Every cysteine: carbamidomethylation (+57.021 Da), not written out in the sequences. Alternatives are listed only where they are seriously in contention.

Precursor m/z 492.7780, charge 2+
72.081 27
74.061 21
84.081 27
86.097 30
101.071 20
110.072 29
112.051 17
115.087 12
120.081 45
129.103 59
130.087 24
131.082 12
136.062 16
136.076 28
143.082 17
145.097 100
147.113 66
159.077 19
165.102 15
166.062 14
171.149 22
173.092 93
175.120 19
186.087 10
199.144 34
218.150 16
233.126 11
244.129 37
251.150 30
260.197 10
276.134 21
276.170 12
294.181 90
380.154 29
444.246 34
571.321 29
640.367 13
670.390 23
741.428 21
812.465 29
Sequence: TAAAVSSHLK (0.99)
Modifications: none
Calculated mass: 983.5400 Da
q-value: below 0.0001
Matched peaks: Imm-V 72.081, a1+ 74.061, Imm-K-NH3 84.081, Imm-L/I 86.097, Imm-H 110.072, int(AA-CO) 115.087, y1-H2O+ 129.103, y1-NH3+ 130.087, int(AA) 143.082, a2+ 145.097, y1+ 147.113, b2+ 173.092, b3+ 244.129, int(HL) 251.150, y2+ 260.197, y5+ 571.321, y6+ 670.390, y7+ 741.428, y8+ 812.465

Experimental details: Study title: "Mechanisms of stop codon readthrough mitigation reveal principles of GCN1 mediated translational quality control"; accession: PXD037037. Species in the dataset: Caenorhabditis elegans and Homo sapiens. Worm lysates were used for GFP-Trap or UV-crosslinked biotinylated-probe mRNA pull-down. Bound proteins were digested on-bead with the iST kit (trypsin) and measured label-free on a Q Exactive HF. Protein cleavage by trypsin. Spectra were recorded on Q Exactive HF using HCD fragmentation.